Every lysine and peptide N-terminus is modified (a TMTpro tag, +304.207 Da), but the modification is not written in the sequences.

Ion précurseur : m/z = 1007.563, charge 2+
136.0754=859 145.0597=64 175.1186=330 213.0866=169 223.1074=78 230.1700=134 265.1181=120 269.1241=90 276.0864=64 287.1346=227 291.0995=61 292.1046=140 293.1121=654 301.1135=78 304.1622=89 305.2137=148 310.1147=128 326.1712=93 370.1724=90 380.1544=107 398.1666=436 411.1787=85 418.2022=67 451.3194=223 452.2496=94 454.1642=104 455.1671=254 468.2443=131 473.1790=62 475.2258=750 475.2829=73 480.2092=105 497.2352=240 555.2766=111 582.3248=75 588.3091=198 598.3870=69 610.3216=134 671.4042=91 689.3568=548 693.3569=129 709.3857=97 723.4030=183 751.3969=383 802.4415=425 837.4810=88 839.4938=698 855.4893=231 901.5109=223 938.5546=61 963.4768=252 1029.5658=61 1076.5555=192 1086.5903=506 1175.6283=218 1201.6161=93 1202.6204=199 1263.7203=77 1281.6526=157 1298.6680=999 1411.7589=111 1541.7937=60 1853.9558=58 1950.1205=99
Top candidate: M[Dioxidation]SPVPDLVPGSFK (0.90)
Modified residues: dioxidation on M1
Theoretical neutral mass: 2013.1102 Da
Cleavages seen: 8 of 12
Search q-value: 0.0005
Order not fixed by the main ion series: P3-V4, P5-D6, P9-S11
Peak identities: 451.3194 (y1 +K), 598.3870 (y2 +F), 839.4938 (y5 +PGS), 938.5546 (y6 +V), 1263.7203 (y9 +PDL), 468.2443 (b1 +M[Dioxidation]), 555.2766 (b2 +S), 751.3969 (b4 +PV), 963.4768 (b6 +PD), 1076.5555 (b7 +L), 1175.6283 (b8 +V), 723.4030 (a4), 305.2137 (intact tag)

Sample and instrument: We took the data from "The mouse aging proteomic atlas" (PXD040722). The sample was obtained from Mus musculus. Recorded for this sample: strain: C57BL/6J; genotype: wild type; mixed in run: ages 6, 15, 24 and 30 months. Proteins were cut into peptides with trypsin. The peptides were measured on Orbitrap Fusion Lumos.